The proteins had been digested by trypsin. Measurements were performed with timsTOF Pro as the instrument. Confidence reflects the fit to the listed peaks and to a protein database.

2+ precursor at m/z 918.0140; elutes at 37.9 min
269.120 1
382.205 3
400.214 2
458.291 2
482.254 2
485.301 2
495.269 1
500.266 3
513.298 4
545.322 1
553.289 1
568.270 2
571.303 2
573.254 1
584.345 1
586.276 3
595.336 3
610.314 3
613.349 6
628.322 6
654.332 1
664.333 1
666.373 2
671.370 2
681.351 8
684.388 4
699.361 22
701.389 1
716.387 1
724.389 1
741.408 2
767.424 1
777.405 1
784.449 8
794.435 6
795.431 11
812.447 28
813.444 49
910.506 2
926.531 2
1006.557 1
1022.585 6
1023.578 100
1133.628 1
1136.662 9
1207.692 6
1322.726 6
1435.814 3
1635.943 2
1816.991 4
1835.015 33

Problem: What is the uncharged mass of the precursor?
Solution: 1834.013 Da, i.e. (m/z − 1.00728) × 2.

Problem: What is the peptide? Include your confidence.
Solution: AQSLLDAIPIPGNSPITK
Estimated probability: 99%

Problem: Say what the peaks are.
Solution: 269.120 b3-H2O+, 382.205 b4-H2O+, 400.214 b4+, 458.291 y4+, 513.298 b5+, 545.322 y5+, 595.336 y12-H2O++, 610.314 b6-H2O+, 628.322 b6+, 671.370 a7+, 681.351 b7-H2O+, 699.361 b7+, 716.387 y7+, 784.449 a8+, 794.435 b8-H2O+, 795.431 b8-NH3+, 812.447 b8+, 813.444 y8+, 926.531 y9+, 1006.557 y10-NH3+, 1022.585 b10+, 1023.578 y10+, 1136.662 y11+, 1207.692 y12+, 1322.726 y13+, 1435.814 y14+, 1635.943 y16+, 1835.015 precursor+